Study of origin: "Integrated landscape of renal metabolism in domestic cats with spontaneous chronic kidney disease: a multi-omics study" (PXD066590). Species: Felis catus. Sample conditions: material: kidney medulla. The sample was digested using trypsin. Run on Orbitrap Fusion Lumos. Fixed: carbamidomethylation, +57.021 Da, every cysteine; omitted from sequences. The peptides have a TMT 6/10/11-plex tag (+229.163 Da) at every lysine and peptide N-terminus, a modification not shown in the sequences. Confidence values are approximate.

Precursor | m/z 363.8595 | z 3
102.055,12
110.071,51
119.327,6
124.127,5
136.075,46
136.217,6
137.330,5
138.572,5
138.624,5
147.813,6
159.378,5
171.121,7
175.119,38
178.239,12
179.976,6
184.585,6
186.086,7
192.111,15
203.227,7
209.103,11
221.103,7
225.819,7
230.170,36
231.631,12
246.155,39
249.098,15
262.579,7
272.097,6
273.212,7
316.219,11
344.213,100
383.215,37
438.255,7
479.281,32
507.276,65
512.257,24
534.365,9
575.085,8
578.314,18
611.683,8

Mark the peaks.
344.213 b_1, 507.276 b_2, 110.071 imm H, 136.075 imm Y, 246.155 y_2, 175.119 y_1, 383.215 y_3, 230.170 whole tag, 479.281 a_2, 512.257 y_4, 578.314 b_3, 192.111 y_3(2+), 102.055 imm E, 316.219 a_1, 209.103 internal HA

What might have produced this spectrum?
NYAEHAR, probability 99%

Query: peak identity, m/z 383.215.
The signal at m/z 383.215 is annotated y_3: the last 3 residues (HAR), charge 1+.